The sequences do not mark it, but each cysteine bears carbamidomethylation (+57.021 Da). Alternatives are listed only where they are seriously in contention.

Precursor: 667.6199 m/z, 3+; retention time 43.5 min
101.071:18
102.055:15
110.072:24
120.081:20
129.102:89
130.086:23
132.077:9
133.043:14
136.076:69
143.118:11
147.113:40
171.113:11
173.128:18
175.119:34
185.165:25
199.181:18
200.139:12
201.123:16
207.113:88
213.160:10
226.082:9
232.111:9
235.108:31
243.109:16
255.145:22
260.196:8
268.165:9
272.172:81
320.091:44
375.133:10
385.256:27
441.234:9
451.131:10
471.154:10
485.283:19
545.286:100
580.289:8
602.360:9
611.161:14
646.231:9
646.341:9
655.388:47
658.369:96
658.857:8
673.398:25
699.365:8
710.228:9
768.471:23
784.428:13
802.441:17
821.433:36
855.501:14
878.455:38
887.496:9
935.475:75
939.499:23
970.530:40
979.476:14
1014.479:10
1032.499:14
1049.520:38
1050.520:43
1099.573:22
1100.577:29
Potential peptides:
* GDM[Oxidation]MCVNQNGGYLCIPR 95%
PTMs: oxidation on M3
Calculated mass: 1999.8373 Da
Precursor mass error: +0.3 ppm
Bonds covered: 13 of 16
What each peak is: 101.071 imm. Q, 133.043 imm. C(cam), 136.076 imm. Y, 175.119 y1, 243.109 int. NQ, 255.145 y2-NH3, 272.172 y2, 320.091 b3, 385.256 y3, 451.131 b4, 545.286 y4, 611.161 b5, 646.231 b6-CH4SO, 658.369 y5, 710.228 b6, 821.433 y6, 878.455 y7, 935.475 y8, 1032.499 y9-NH3, 1049.520 y9, 1050.520 y9 iso1

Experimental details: Species of origin: Homo sapiens. Recorded for this sample: material: right atrium biopsy; clinical group: mitral valve regurgitation; fraction: 10. The proteins were cleaved with trypsin. Fragment spectra were generated by HCD and measured on Q Exactive.